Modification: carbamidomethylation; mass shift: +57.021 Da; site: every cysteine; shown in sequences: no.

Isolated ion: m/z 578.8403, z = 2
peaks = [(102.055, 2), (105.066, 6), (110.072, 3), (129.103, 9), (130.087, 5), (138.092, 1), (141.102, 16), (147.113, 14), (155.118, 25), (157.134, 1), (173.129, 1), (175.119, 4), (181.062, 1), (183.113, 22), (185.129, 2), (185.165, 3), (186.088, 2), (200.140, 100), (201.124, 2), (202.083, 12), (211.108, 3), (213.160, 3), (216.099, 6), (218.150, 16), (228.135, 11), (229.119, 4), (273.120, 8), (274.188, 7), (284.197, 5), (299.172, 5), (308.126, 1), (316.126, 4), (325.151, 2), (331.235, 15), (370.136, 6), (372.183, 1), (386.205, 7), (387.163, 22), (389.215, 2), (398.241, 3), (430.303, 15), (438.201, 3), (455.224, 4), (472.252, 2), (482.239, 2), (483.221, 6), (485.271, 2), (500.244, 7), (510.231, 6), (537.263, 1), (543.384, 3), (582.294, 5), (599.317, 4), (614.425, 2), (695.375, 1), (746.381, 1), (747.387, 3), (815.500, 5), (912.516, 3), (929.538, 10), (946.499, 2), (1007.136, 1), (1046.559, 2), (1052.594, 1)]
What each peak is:
y1 +K	147.113
y2 +A	218.150
y3 +L	331.235
y4 +V	430.303
y5 +I	543.384
y6 +A	614.425
y8 +SN	815.500
y9 +N	929.538
b2 +NI	228.135
y1-H2O	129.103
y1-NH3	130.087
y2-NH3	201.124
y9-NH3	912.516
b2-NH3	211.108
b3-NH3	325.151
a2	200.140
int(AI-CO)	157.134
int(AI)	185.129
int(IV-CO)	185.165
int(NA)	186.088
int(NS)	202.083
int(IV)	213.160
int(SNA)	273.120
int(AIV)	284.197
int(NAI)	299.172
int(NSN)	316.126
int(SNAI)	386.205
int(NSNA)	387.163
int(NAIV)	398.241
Top hit: NINSNAIVLAK
P(correct): 99%
Modifications: none; Chemical formula: C50H89N15O16; Precursor mass error: +4.2 ppm; Share of listed intensity explained: 64%; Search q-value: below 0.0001; Precursor neutral mass: 1155.666 Da

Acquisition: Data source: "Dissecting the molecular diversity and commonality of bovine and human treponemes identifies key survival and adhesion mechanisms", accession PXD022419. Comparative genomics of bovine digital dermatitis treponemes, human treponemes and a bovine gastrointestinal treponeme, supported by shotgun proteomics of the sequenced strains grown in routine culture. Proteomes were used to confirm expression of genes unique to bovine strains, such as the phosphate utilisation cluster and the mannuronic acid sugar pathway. The sample: material: cell pellet. Digestion was done with trypsin. The spectra were recorded on Q Exactive.